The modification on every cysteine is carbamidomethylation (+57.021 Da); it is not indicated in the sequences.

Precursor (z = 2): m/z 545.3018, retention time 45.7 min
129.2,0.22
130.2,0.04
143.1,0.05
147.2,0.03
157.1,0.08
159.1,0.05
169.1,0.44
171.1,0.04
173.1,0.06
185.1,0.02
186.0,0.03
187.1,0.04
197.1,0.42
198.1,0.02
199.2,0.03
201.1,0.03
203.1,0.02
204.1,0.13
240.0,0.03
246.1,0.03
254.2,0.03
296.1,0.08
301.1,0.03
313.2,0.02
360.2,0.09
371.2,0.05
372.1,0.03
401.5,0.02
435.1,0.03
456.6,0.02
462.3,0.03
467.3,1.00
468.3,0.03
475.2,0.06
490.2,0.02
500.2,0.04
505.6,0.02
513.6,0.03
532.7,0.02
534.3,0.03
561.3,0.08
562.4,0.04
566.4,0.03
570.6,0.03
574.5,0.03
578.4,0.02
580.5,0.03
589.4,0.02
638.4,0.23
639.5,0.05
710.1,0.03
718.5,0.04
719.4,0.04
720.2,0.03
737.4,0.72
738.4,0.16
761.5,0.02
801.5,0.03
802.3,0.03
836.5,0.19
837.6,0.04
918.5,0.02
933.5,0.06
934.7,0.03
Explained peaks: {"147.2": "y1+ +K", "204.1": "y2+ +G", "360.2": "y4+ +GV", "475.2": "y5+ +D", "638.4": "y6+ +Y", "737.4": "y7+ +V", "836.5": "y8+ +V", "933.5": "y9+ +P", "467.3": "y9++", "157.1": "b2+ +GV", "254.2": "b3+ +P", "187.1": "y2-NH3+", "719.4": "y7-H2O+", "129.2": "a2+ or y1-H2O+", "639.5": "y6+ iso1", "738.4": "y7+ iso1", "837.6": "y8+ iso1"}
Match: GVPVVYDGVGK (prob. 99%)
Mods: none
Molecular formula: C50H80N12O15
Bond coverage: 8 of 10
Observed mass: 1088.589 Da
Stretches of unproven order: G1-V2, G8-V9

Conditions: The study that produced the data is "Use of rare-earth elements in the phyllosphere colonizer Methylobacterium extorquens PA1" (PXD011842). Material from Methylorubrum extorquens PA1 was analysed. Enzyme: trypsin. MS instrument: Orbitrap Fusion | fragmentation: HCD. The fragment scans are low resolution (about ±0.5 m/z).